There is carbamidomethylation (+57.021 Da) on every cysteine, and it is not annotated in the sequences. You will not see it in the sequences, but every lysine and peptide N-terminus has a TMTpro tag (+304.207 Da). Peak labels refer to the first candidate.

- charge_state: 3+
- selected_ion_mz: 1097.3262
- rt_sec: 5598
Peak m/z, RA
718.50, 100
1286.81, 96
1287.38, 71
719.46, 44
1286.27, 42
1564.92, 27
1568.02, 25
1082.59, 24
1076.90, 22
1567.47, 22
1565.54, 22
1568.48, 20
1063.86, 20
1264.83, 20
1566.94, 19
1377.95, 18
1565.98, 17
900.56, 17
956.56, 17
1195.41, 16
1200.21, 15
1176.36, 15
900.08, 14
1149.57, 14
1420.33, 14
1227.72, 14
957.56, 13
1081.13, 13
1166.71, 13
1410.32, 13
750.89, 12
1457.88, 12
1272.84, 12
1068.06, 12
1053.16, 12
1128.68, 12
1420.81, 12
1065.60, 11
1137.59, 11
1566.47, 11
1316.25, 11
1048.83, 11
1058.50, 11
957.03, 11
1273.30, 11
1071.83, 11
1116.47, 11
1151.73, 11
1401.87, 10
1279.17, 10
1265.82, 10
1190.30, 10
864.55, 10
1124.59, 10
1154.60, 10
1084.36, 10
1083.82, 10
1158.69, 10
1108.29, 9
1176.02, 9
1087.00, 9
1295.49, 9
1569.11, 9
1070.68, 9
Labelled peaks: 718.50 [y4], 1264.83 [y6 +NK], 1377.95 [y7 +L], 1272.84 [y17²⁺], 1316.25 [y18²⁺ +S], 1457.88 [y21²⁺ +IGI], 750.89 [b11²⁺], 900.56 [b14²⁺ +VEA], 957.03 [b15²⁺ +I], 1070.68 [b17²⁺ +LN], 1286.81 [b18²⁺ +K], 1420.33 [b21²⁺ +PGL], 719.46 [y4 M+1], 1265.82 [y6 M+1]
Shortlist:
1. AIGISNFN[Deamidated]HLQVEAILNKPGLK [0.50]
2. AIGISN[Deamidated]FNHLQVEAILNKPGLK [0.30]
3. AIGISNFNHLQ[Deamidated]VEAILNKPGLK [0.10]
The site of the modification is ambiguous.

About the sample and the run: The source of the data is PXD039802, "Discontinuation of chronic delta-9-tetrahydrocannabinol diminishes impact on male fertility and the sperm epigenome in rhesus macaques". organism=Macaca mulatta. Recorded for this sample: run type: fraction series; material: seminal fluid; mixed conditions: pre-THC, moderate THC, heavy THC and post-discontinuation samples plus pooled reference. Digested with trypsin. The measurements were made on Orbitrap Fusion. Fragments were measured at unit resolution, so match them within 0.5 m/z.